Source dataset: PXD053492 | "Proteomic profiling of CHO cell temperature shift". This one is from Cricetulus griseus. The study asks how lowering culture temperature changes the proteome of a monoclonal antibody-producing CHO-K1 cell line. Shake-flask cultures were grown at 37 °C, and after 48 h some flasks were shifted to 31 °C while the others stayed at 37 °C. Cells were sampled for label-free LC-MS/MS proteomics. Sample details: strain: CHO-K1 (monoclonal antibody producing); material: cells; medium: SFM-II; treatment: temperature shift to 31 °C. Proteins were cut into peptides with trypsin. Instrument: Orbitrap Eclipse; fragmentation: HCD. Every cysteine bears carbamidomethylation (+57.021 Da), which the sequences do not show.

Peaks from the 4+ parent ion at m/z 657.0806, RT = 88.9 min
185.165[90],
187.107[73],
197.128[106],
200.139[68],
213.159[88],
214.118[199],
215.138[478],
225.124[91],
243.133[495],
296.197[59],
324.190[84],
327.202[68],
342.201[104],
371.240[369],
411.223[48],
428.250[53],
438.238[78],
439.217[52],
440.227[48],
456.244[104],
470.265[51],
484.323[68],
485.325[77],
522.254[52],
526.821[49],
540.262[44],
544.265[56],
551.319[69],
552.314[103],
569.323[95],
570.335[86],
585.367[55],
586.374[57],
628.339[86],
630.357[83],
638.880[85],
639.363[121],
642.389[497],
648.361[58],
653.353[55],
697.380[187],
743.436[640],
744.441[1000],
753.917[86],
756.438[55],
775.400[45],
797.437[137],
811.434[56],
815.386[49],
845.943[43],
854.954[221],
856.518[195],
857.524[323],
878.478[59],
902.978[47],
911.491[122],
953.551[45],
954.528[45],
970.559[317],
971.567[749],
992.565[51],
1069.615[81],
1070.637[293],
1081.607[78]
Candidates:
* ENSSASEVLDSLSQSVHVKPENLR	very likely, 90%
Mods: none
Elemental formula: C109H181N33O42
Share of listed intensity explained: 11%
Backbone bonds with an ion: 9 of 23
Stretches of unproven order: E1-V8, S13-V16, P20-R24
Labelled peaks: y7 2+ 428.250; y5 628.339; y12 2+ 697.380; y13 2+ 753.917; y6 756.438; y14 2+ 797.437; y15-H2O 2+ 845.943; y15 2+ 854.954; y16-NH3 2+ 902.978; y16 2+ 911.491; y8 992.565